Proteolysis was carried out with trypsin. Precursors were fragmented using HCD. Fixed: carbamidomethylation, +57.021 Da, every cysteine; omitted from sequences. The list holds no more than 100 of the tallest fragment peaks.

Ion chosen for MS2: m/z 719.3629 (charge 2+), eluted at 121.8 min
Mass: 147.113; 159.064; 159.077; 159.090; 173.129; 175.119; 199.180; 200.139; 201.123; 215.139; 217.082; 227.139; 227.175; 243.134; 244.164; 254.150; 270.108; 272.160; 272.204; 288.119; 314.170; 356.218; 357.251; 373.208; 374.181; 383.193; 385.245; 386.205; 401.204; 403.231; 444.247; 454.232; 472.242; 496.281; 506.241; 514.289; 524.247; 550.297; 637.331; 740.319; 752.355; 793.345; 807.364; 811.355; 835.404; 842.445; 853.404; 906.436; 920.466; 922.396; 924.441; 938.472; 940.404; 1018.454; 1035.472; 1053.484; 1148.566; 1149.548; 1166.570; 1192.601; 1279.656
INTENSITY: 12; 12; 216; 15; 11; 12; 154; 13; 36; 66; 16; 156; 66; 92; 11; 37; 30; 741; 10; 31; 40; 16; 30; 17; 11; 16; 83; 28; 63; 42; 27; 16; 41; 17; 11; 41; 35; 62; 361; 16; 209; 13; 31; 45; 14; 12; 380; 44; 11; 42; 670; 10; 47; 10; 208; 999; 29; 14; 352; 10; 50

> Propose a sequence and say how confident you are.
SALIEATDSFRDL [high]

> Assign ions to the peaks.
159.077 b2
199.180 int(LI-CO)
215.139 int(IE-CO)
217.082 int(TD)
227.175 int(LI)
243.134 int(IE)
244.164 a3
254.150 b3-H2O
270.108 int(ATD-H2O)
272.160 b3
288.119 int(ATD)
314.170 int(IEA)
356.218 int(LIE)
357.251 a4
385.245 b4
386.205 y3-NH3
403.231 y3
496.281 b5-H2O
514.289 b5
550.297 y4
637.331 y5
752.355 y6
853.404 y7
906.436 y8-H2O
924.441 y8
1035.472 y9-H2O
1053.484 y9
1148.566 y10-H2O
1149.548 y10-NH3
1166.570 y10
1279.656 y11

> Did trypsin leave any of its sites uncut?
1; cleavage was missed after R11.

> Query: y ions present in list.
y3, y4, y5, y6, y7, y8, y9, y10 and y11.

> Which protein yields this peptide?
Proline iminopeptidase (B9G79_02100, A0A1Z3N4P4, Bdellovibrio bacteriovorus), residues 303 to 315.